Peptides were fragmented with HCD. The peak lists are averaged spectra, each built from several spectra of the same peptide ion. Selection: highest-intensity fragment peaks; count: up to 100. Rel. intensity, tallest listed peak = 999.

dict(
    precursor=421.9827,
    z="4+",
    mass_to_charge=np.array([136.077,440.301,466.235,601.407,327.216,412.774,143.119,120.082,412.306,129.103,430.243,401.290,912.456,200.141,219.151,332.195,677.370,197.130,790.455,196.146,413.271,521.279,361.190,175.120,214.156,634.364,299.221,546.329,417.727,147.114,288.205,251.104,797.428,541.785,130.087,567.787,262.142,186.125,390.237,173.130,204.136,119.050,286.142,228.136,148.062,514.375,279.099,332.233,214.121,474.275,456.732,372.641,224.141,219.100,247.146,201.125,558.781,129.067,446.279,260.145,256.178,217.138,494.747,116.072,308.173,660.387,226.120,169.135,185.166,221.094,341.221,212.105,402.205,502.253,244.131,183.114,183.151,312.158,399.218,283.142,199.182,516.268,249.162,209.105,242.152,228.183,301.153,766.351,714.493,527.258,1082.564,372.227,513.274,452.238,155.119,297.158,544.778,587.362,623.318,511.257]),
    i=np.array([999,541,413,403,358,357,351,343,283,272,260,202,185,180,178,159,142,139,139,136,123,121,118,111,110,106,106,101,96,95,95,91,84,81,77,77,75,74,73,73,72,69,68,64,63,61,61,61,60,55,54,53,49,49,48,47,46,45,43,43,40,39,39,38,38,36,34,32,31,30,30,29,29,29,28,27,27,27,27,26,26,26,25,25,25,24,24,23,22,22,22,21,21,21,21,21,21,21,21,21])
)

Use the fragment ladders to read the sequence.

In neutral form, the 4+ precursor at m/z 421.9827 has a mass of 1683.902 Da.

y ladder from the C-terminus, baseline water + proton = 19.018:
y1 147.114: +128.096 = K
y2 262.142: +115.028 = D
y3 390.237: +128.095 = K
y4 521.279: +131.042 = M
y5 634.364: +113.085 = L/I
y6 797.428: +163.064 = Y
y7 912.456: +115.028 = D
y9 1082.564: +170.108 = a gap that could be A + V, or G + L/I
Interval from the last y ion to the full peptide (MH+): 602.34 = an unassigned stretch

With a proton (1.007) as the starting point, the b ladder from the N-terminus reads:
b2 256.178: +255.171 = a gap that could be R + V
b3 327.216: +71.038 = A
b4 440.301: +113.085 = L/I
b6 660.387: +220.086 = a gap that could be G + Y

Joining the ladders at b 440.301 and y 1082.564: 163.05 = Y
Joining the ladders at b 660.387 and y 1082.564: 57.03 = G
Joining the ladders at b 660.387 and y 912.456: 113.07 = L/I

That gives {255.171}ALYGLDYLMKDK; these steps do not settle the rest. L is written for L/I.

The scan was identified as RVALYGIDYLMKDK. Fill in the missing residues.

The gap of 255.171 is RV, calculated 255.170.
Peptide mass: 1683.902 Da (calculated).

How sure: 99%
Fragment matches:
  120.082 b2-NH3++
  129.103 y1-H2O+
  130.087 y1-NH3+
  136.077 imm Y
  147.114 y1+
  228.183 a2+
  244.131 y2-H2O+
  256.178 b2+
  262.142 y2+
  286.142 int GID
  299.221 a3+
  327.216 b3+
  372.227 y3-H2O+
  390.237 y3+
  399.218 y6++
  412.306 a4+
  417.727 p-NH3++++
  440.301 b4+
  456.732 y7++
  513.274 y8++
  521.279 y4+
  541.785 y9++
  623.318 y10++
  634.364 y5+
  660.387 b6+
  797.428 y6+
  912.456 y7+
  1082.564 y9+